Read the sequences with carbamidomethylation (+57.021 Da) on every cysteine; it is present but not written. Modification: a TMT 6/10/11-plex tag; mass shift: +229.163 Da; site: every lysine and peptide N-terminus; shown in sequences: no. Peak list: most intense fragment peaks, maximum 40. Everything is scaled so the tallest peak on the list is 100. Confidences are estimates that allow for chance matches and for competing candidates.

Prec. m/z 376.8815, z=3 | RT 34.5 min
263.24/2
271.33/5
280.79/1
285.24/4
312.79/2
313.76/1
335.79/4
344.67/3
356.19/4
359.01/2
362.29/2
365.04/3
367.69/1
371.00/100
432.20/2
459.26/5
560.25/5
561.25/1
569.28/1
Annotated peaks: 371.00: p-H2O+++ | 560.25: y5 | 459.26: y4 | 285.24: b3++ | 335.79: b4++ | 432.20: b2 | 561.25: y5 M+1
Sequence: TTHTGQVR
Match confidence: 0.90
PTMs: only the fixed ones
Error: -2.1 ppm
Cleavages seen: 3 of 7
Order not shown by the fragments: T1-T2, G5-R8

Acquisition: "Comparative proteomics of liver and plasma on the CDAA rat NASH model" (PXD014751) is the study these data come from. Sample: Rattus norvegicus. The proteins had been digested by trypsin. MS/MS on Orbitrap Fusion Lumos, fragmentation by CID. Fragments were measured at unit resolution, so match them within 0.5 m/z.